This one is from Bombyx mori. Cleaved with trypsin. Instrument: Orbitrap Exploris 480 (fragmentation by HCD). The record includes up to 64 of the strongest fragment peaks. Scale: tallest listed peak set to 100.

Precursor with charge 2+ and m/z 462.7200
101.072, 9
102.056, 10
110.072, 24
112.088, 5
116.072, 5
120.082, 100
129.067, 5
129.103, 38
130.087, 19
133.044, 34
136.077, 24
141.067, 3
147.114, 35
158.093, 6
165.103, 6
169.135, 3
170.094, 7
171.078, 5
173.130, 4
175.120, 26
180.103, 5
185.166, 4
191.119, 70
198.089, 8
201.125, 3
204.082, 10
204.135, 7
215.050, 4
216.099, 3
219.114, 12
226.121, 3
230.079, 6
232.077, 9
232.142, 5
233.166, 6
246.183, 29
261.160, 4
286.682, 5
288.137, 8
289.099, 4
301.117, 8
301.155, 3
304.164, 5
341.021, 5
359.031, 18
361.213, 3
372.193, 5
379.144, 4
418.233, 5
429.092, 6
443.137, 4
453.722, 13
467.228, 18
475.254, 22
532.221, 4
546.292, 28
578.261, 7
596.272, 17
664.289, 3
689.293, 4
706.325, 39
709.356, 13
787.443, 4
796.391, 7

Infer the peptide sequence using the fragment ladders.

Precursor neutral mass is 923.425 Da (m/z 462.7200, charge state 2+).

y series | from C-terminus | start H2O + H+ (19.018):
y1 147.114: +128.096 = K
y2 246.183: +99.069 = V
y3 361.213: +115.030 = D
y4 418.233: +57.020 = G
y5 475.254: +57.021 = G
y6 546.292: +71.038 = A
y7 706.325: +160.033 = C(+57.02)
Taking the last y ion from MH+ leaves 218.11 = a mass that would fit A + F

b fragments, read from the N-terminus, starting with one proton (1.007):
b2 219.114: +218.107 = a mass that would fit A + F
b3 379.144: +160.030 = C(+57.02)

Sequence with mass gaps: [gap 218.107]C[Carbamidomethyl]AGGDVK.

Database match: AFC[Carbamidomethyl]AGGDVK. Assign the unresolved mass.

218.107 = AF (calculated 218.106)
Calculated mass 923.417 Da; observed 923.425 Da.

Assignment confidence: 99%
Peak labels: int(AG-CO) (101.072) | imm. F (120.082) | int(AG) (129.067) | y1-H2O (129.103) | y1-NH3 (130.087) | imm. C(cam) (133.044) | y1 (147.114) | a2 (191.119) | int(C[Carbamidomethyl]A-CO) (204.082) | b2 (219.114) | int(GGD) (230.079) | int(C[Carbamidomethyl]A) (232.077) | y2 (246.183) | int(C[Carbamidomethyl]AG) (289.099) | int(AGGD) (301.117) | y3 (361.213) | b3 (379.144) | y4 (418.233) | y5 (475.254) | y6 (546.292) | y7-NH3 (689.293) | y7 (706.325)